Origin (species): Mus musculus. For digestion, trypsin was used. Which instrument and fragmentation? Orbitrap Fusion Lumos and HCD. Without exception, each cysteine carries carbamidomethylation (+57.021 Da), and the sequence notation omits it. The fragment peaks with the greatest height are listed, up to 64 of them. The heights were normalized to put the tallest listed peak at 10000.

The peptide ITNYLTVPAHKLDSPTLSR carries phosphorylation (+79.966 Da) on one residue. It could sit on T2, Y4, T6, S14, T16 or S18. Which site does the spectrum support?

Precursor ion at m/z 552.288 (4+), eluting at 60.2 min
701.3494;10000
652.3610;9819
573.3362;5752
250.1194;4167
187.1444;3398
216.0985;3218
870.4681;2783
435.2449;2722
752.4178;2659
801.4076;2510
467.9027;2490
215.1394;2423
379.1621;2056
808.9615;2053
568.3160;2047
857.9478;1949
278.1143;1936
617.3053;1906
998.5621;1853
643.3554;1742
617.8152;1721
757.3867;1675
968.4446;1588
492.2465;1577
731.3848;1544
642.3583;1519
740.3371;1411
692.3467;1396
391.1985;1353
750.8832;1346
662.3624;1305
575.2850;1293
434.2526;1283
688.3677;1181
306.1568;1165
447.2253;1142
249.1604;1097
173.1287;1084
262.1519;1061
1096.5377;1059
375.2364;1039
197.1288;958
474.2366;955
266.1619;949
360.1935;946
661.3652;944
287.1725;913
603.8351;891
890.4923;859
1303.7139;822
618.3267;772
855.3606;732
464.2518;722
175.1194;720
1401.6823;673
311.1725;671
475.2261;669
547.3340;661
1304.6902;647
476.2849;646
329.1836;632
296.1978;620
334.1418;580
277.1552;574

The modification resides on S14; written in full, ITNYLTVPAHKLDS[Phospho]PTLSR. With the modification on S14 there is a fit to y5++ at 287.1725, y4 at 476.2849 and y5 at 573.3362; with it on T16 there is not. Compatible with y2 at 262.1519, y3 at 375.2364 and y5 at 573.3362: S14. Not compatible: S18. Looking at y12+++ at 467.9027, y10++ at 617.3053 and y12++ at 701.3494, the match is with S14, not with T6.

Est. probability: 99%
Interpreted peaks:
175.12,y1
187.14,a2
197.13,b2-H2O
215.14,b2
216.10,int TN
249.16,int YL-CO
250.12,int NY-CO
262.15,y2
266.16,int HK
277.16,int YL
278.11,int NY
287.17,y5++
306.16,int PAH
311.17,b3-H2O
329.18,b3
375.24,y3
379.16,int TNY
391.20,int NYL
434.25,int PAHK
464.25,a4
467.90,y12+++
474.24,b4-H2O
476.28,y4
492.25,b4
547.33,int PAHKL
568.32,y10-H3PO4++
573.34,y5
603.84,y11-H3PO4++
617.31,y10++
642.36,y6-H3PO4
652.36,y12-H3PO4++
662.36,int PAHKLD
688.37,b6-H2O
692.35,y12-H2O++
701.35,y12++
740.34,y6
750.88,y13++
752.42,y14-H3PO4++
757.39,y7-H3PO4
801.41,y14++
808.96,y15-H3PO4++
855.36,y7
857.95,y15++
870.47,y8-H3PO4
890.49,y16-H3PO4++
968.44,y8
998.56,y9-H3PO4
1096.54,y9
1303.71,y12-H3PO4
1401.68,y12